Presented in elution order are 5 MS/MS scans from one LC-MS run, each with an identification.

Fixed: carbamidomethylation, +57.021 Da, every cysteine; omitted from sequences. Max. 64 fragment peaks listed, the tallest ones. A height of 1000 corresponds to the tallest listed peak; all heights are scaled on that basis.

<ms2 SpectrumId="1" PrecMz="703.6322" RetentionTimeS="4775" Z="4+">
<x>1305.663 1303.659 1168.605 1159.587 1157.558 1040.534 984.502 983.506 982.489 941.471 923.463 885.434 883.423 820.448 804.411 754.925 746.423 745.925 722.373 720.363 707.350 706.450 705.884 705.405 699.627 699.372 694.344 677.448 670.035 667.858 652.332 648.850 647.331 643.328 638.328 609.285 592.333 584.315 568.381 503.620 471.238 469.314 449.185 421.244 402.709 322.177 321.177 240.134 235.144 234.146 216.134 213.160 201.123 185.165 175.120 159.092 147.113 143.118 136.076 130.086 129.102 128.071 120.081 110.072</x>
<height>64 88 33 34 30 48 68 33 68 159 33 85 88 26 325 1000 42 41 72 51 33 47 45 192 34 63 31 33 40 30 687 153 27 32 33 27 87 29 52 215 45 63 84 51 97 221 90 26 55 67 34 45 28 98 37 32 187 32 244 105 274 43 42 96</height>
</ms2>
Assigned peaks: immonium H at 110.072; y1-18 at 129.102; y1-17 at 130.086; immonium Y at 136.076; a1 at 143.118; y1 at 147.113; internal-VL-28 at 185.165; internal-SI at 201.123; internal-VL at 213.160; y2-18 at 216.134; y2 at 234.146; y3 at 321.177; y8(2+) at 402.709; internal-VLKQ at 469.314; y9(2+) at 471.238; y14(3+) at 503.620; y6 at 592.333; b10-18(2+) at 643.328; y12(2+) at 648.850; b10(2+) at 652.332; b16(3+) at 670.035; p-17(4+) at 699.372; p-17(4+) iso1 at 699.627; y14-18(2+) at 745.925; y14-18(2+) iso1 at 746.423; y14(2+) at 754.925; y8 at 804.411; y9-18 at 923.463; y9 at 941.471; y10 at 1040.534; b9-18 at 1157.558; y11 at 1168.605; b10 at 1303.659
Best candidate: [Acetyl]-KESYSIYVYKVLKQVHPDTGISSK (0.98)
Explained intensity: 72% | Backbone bonds with an ion: 10 of 23 | Measured neutral mass: 2810.500 Da

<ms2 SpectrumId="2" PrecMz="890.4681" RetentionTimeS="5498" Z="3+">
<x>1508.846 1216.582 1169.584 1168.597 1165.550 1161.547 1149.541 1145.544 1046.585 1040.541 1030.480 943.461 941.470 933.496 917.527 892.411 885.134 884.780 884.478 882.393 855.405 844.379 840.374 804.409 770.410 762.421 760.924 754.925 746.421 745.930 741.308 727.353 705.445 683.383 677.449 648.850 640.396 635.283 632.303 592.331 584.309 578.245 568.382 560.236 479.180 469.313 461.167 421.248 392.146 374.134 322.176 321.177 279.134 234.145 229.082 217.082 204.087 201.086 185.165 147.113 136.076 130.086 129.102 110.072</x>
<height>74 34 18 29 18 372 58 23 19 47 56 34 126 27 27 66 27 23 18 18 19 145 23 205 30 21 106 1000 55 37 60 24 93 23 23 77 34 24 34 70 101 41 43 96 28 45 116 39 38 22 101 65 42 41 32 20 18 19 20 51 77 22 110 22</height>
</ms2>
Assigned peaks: immonium H at 110.072; y1-18 at 129.102; y1-17 at 130.086; immonium Y at 136.076; y1 at 147.113; internal-DT at 217.082; y2 at 234.145; y3 at 321.177; internal-VLKQ at 469.313; y6 at 592.331; y12(2+) at 648.850; y14(2+) at 754.925; y8 at 804.409; b15(2+) at 933.496; y9 at 941.470; y10 at 1040.541; b9 at 1161.547; y11 at 1168.597; y14 at 1508.846
Best candidate: [Acetyl]-ESYSVYVYKVLKQVHPDTGISSK (0.90)
Explained intensity: 56% | Backbone bonds with an ion: 10 of 22 | Measured neutral mass: 2668.382 Da

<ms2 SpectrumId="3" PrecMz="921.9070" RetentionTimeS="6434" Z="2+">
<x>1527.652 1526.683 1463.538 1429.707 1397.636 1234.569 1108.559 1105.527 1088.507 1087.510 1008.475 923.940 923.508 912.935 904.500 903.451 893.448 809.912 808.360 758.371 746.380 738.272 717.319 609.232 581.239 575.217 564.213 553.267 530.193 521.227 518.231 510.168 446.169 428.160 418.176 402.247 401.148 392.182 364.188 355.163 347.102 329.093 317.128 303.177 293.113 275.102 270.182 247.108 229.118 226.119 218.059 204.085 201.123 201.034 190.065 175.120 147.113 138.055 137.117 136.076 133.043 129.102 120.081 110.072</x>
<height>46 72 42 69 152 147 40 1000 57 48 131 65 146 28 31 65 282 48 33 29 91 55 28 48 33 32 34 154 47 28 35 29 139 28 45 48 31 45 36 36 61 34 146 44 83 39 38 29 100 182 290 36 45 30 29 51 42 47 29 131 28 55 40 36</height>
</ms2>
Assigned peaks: immonium F at 120.081; immonium C(cam) at 133.043; immonium Y at 136.076; y1 at 175.120; a2 at 190.065; internal-VE-28 at 201.123; b2 at 218.059; internal-VE at 229.118; internal-EY-18 at 275.102; internal-EY at 293.113; y2 at 303.177; b3 at 317.128; internal-VEY at 392.182; y3 at 402.247; a4 at 418.176; b4-18 at 428.160; b4 at 446.169; internal-VEYE at 521.227; y9(2+) at 553.267; a5 at 581.239; b5 at 609.232; b6 at 738.272; y6 at 746.380; y7 at 893.448; y8 at 1008.475; y9-18 at 1087.510; y9-17 at 1088.507; y9 at 1105.527; y10 at 1234.569; y11 at 1397.636; y12 at 1526.683
Best candidate: GCVEYEPN[Deamidated]FSQEVQR (0.99)
Explained intensity: 70% | Backbone bonds with an ion: 11 of 14 | Measured neutral mass: 1841.799 Da

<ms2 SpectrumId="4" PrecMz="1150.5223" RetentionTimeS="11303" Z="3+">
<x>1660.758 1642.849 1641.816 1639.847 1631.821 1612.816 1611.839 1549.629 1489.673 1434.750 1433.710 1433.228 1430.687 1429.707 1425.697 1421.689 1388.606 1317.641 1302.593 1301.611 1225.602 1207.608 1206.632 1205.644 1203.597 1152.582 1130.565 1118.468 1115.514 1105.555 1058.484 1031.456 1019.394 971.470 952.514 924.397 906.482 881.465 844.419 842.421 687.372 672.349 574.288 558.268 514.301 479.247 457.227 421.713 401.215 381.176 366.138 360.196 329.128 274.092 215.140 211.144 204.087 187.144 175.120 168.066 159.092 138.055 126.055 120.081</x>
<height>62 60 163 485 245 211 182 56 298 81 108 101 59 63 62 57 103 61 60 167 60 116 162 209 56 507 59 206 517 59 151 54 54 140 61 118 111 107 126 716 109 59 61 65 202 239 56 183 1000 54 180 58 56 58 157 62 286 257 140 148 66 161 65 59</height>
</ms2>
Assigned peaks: immonium W at 159.092; y1 at 175.120; internal-IT-28 at 187.144; internal-PL at 211.144; internal-IT at 215.140; internal-PCA at 329.128; y3 at 401.215; y7(2+) at 421.713; y4 at 514.301; y10(2+) at 558.268; y7 at 842.421; y8 at 971.470; b11 at 1019.394; y9 at 1058.484; y10 at 1115.514; b12 at 1118.468; y11 at 1301.611; y12 at 1388.606; y27(2+) at 1421.689; y13 at 1489.673; b16 at 1549.629
Best candidate: STCSGDSGGPLVCN[Deamidated]GVLQGITSWGSEPCALPER (0.90)
Explained intensity: 46% | Backbone bonds with an ion: 14 of 32 | Measured neutral mass: 3448.545 Da

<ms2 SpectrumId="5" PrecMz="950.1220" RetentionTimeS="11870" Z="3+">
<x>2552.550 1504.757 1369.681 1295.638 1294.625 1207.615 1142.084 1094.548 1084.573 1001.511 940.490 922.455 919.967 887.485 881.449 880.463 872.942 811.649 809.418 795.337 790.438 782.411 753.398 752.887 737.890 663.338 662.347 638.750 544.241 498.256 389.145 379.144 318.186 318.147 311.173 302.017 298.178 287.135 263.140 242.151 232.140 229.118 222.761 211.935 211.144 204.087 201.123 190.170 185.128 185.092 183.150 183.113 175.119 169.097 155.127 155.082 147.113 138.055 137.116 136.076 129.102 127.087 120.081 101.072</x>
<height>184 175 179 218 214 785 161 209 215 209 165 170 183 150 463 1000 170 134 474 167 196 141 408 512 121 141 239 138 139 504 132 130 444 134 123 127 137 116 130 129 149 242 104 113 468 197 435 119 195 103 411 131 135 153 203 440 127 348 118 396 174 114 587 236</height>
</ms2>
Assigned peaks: immonium F at 120.081; y1 at 175.119; y2 at 232.140; internal-ISP at 298.178; b3 at 318.186; internal-AFC at 379.144; y6 at 662.347; y15(2+) at 752.887; b7 at 795.337; y7 at 809.418; y8 at 880.463; y12 at 1207.615; y13 at 1294.625; y13 iso1 at 1295.638; y15 at 1504.757
Best candidate: VAFCTSEFSDISPLSGGNVAFSTLEGR (0.90)
Explained intensity: 35% | Backbone bonds with an ion: 10 of 26 | Measured neutral mass: 2847.344 Da

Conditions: The analysed material came from Homo sapiens. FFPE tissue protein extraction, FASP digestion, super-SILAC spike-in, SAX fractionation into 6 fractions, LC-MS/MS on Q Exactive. The sample: material: FFPE prostate tissue; extract: whole cell protein extract; method: super-SILAC spike-in, SAX fractionation, Q Exactive. Proteolysis was carried out with trypsin. Dissociation method: HCD.